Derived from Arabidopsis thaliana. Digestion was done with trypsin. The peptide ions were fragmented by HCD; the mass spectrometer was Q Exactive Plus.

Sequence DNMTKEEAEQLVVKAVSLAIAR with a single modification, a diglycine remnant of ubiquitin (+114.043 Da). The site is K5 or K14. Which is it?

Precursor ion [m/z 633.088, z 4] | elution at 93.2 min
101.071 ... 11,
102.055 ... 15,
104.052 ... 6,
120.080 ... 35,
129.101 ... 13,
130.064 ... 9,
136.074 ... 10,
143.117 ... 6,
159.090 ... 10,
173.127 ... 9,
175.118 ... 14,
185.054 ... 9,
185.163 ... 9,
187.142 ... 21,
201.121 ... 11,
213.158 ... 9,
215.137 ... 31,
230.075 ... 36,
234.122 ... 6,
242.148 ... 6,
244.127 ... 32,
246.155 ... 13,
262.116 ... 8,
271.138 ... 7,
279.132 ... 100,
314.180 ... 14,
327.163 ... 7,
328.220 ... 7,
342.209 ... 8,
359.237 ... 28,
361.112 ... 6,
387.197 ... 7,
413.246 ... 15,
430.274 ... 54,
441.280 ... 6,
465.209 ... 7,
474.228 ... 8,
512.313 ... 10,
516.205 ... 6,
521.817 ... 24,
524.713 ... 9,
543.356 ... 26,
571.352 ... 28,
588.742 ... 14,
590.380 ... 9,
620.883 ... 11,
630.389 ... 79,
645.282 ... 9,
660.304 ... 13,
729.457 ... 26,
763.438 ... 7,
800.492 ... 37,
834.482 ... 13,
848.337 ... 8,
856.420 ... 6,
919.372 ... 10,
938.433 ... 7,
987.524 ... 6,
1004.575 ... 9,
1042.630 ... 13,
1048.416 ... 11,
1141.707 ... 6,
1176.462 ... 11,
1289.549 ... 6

Checked against y9^2 at 521.817, y10^2 at 571.352 and b10^2 at 588.742: K14 fits, no fit for K5. The site of modification is K14; the peptide is DNMTKEEAEQLVVK(gg)AVSLAIAR.

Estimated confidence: 99%
Peak annotations:
mz,ion
101.071,Q immonium
102.055,E immonium
104.052,M immonium
173.127,internal SL-28
175.118,y1
185.163,internal LV-28
201.121,internal SL
213.158,internal LV
230.075,b2
242.148,internal QL
246.155,y2
314.180,internal K(gg)A
342.209,y3-17
359.237,y3
361.112,b3
413.246,y4-17
430.274,y4
441.280,internal VVK(gg)
512.313,internal VVK(gg)A
516.205,b9-17^2
521.817,y9^2
524.713,b9^2
543.356,y5
571.352,y10^2
588.742,b10^2
620.883,y11^2
630.389,y6
645.282,b11^2
729.457,y7
800.492,y8
848.337,b7
856.420,b14-18^2
919.372,b8
1042.630,y9
1048.416,b9
1141.707,y10
1176.462,b10
1289.549,b11